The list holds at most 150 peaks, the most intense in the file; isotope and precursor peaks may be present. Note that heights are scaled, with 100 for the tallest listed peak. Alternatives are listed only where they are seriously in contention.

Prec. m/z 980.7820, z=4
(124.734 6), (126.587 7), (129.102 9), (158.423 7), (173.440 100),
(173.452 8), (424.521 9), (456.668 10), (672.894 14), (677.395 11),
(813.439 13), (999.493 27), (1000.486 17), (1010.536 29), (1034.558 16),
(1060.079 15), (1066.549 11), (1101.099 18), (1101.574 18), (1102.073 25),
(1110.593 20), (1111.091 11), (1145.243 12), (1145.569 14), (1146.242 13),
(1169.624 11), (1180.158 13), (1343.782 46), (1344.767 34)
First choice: ITSKPQGTNQIQKPTPSPDVTIGTSPVLDEIQFAALK [uncertain, 60%]
Neutral mass: 3919.099 Da
Interpreted peaks: y1-H2O (129.102); y6 (677.395); b8 (813.439); y9 (1034.558); y21 2+ (1101.099); b21-NH3 2+ (1101.574); b21-NH3 2+ isotope (1102.073); y12 (1343.782)

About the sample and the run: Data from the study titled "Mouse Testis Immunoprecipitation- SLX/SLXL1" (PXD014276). The biological material was derived from Mus musculus. The sample: material: testis lysate; treatment: SLX/SLXL1 antibody immunoprecipitation. The protein sample was treated with trypsin for digestion. Fragmentation method: HCD.